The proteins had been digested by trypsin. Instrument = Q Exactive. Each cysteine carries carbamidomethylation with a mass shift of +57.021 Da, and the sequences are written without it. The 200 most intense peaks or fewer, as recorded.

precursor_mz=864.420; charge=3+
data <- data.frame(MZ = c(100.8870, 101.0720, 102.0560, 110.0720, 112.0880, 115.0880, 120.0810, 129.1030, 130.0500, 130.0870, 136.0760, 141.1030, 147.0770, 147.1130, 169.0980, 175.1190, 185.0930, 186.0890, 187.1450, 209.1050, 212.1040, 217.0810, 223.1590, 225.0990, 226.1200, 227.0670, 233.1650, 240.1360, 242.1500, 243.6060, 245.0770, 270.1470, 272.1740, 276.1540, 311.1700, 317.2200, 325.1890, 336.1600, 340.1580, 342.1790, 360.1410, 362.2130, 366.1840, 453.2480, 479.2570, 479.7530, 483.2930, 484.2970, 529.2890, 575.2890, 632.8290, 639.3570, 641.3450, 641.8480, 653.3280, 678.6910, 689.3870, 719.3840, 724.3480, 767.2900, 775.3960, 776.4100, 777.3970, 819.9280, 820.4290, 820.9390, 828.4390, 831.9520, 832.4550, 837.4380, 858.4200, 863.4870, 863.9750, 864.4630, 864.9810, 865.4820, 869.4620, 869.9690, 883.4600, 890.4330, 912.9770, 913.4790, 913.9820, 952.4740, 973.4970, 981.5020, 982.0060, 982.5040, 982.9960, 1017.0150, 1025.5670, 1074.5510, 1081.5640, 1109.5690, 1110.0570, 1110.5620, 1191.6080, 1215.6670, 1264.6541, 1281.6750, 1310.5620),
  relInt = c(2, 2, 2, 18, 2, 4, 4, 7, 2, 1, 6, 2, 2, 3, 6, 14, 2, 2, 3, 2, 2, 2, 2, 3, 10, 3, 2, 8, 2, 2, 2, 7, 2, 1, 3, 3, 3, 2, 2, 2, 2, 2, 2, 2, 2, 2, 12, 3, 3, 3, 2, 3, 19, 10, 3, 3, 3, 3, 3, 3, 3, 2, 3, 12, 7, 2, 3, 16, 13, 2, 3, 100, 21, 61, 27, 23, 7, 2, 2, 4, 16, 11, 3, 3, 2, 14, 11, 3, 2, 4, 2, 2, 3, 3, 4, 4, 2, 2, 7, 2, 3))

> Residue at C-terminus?
R, arginine.

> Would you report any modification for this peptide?
Modifications to report: none.

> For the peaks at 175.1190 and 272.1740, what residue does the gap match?
Observed 97.0550, residue mass 97.0528, matched to proline (P).

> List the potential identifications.
EDEGGAAHSVSNGVPQVGPNGFGRPR
Probability: 0.99

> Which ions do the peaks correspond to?
101.0720: immonium Q, 102.0560: a1, 110.0720: immonium H, 112.0880: immonium R-NH3, 120.0810: immonium F, 175.1190: y1, 186.0890: GGA internal, 209.1050: AH internal, 212.1040: PN internal, 217.0810: a2, 225.0990: HS internal, 226.1200: PQ internal, 227.0670: b2-H2O, 245.0770: b2, 272.1740: y2, 325.1890: VPQ internal, 479.2570: y9++, 632.8290: y12-NH3++, 641.3450: y12++, 641.8480: y12++ iso1, 689.3870: y6, 719.3840: y14++, 767.2900: b8, 776.4100: y15++, 819.9280: y16++, 820.4290: y16++ iso1, 858.4200: precursor-H2O+++, 869.4620: y17++, 869.9690: y17++ iso1, 883.4600: y8-NH3, 912.9770: y18++, 913.4790: y18++ iso1, 913.9820: y18++ iso2, 981.5020: y19++, 982.0060: y19++ iso1, 982.5040: y19++ iso2, 1017.0150: y20++, 1109.5690: y23++, 1264.6541: y12-NH3, 1281.6750: y12, 1310.5620: b14